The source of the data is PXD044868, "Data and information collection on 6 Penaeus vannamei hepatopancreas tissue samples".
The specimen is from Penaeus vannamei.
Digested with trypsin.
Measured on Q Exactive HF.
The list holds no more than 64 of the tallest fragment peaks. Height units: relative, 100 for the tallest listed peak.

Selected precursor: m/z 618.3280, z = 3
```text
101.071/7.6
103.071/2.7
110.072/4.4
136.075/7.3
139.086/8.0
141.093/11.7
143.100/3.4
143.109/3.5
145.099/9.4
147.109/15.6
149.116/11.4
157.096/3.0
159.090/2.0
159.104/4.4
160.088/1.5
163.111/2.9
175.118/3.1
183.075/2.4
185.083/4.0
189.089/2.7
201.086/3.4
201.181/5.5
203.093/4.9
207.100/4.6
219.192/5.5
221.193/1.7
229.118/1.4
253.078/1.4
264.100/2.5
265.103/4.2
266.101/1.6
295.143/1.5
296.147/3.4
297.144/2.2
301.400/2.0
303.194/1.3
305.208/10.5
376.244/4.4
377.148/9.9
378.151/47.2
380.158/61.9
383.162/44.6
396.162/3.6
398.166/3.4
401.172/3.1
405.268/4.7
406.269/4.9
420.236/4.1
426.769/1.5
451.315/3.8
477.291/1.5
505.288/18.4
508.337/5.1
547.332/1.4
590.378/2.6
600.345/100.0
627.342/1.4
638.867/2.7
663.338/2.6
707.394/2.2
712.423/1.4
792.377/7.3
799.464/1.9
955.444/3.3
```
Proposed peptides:
1. [iTRAQ8plex]-GWDEYVSGFGK[iTRAQ8plex] (prob. 90%)
PTMs: an iTRAQ 8-plex tag on the N-terminus and an iTRAQ 8-plex tag on K11; Theoretical neutral mass: 1851.9617 Da; Explained intensity: 7%; Bonds covered: 7 of 10; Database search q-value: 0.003; Protein match: Ficolin-1 (C7M84_003450, A0A3R7PNQ2); Location: 167-177
Matched peaks: 451.315: y1 +K[iTRAQ8plex] | 508.337: y2 +G | 712.423: y4 +GF | 799.464: y5 +S | 663.338: b3 +[iTRAQ8plex]-GWD | 792.377: b4 +E | 955.444: b5 +Y | 136.075: Y immonium | 159.090: W immonium